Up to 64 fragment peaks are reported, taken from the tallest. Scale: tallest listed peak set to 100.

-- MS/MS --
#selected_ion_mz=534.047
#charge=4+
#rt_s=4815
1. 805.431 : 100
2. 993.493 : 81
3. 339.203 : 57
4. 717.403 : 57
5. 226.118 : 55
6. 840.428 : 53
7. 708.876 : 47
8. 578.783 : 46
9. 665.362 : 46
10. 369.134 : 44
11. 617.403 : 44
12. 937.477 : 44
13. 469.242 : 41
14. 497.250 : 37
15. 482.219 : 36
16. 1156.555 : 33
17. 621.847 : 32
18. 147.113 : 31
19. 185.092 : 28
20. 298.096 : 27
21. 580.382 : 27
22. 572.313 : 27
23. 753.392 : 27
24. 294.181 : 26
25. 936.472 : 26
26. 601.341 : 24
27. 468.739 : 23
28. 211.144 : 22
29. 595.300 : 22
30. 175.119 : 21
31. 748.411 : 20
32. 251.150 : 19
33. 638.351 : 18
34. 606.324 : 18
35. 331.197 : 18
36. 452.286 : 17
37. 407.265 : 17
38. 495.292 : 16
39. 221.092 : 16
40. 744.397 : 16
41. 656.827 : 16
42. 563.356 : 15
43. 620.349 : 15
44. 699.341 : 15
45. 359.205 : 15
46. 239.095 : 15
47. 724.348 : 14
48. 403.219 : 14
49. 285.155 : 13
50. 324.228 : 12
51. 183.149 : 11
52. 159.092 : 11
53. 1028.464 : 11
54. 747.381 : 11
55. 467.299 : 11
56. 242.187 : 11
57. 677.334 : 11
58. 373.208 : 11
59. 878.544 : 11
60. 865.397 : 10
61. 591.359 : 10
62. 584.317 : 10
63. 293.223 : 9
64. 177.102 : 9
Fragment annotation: {"147.11": "y1", "331.20": "y3", "601.34": "y5", "748.41": "y6", "805.43": "y7", "403.22": "y7^2+", "936.47": "y8", "468.74": "y8^2+", "993.49": "y9", "497.25": "y9^2+", "1156.56": "y10", "578.78": "y10^2+", "656.83": "y12^2+", "242.19": "b2", "467.30": "b4", "580.38": "b5", "878.54": "b8", "584.32": "y5-17", "563.36": "b5-17", "285.16": "internal-QGV", "339.20": "internal-PQL", "452.29": "internal-PQLL"}
Proposed sequence: LKPQLLQGVYGMGFNRPSK 0.99
Modified residues: none
Elemental formula: C97H157N27O25S
Monoisotopic mass: 2132.1565 Da
Share of listed intensity explained: 39%
Backbone bonds with an ion: 13 of 18
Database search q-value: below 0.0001
Source protein: RNA helicase (DDX19B, E6ZFF1)
Position in protein: 108-126
Protein's organism: Dicentrarchus labrax
Measured neutral mass: 2132.159 Da
Order taken from the database: L1-K2, P3-Q4, L6-Q7, N15-R16, P17-S18

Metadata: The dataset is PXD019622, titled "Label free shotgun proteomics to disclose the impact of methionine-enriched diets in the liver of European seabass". The analysed material came from Dicentrarchus labrax. Sample conditions: material: liver; time: 85 days of feeding. Protein digestion was performed with trypsin. Instrument = Q Exactive.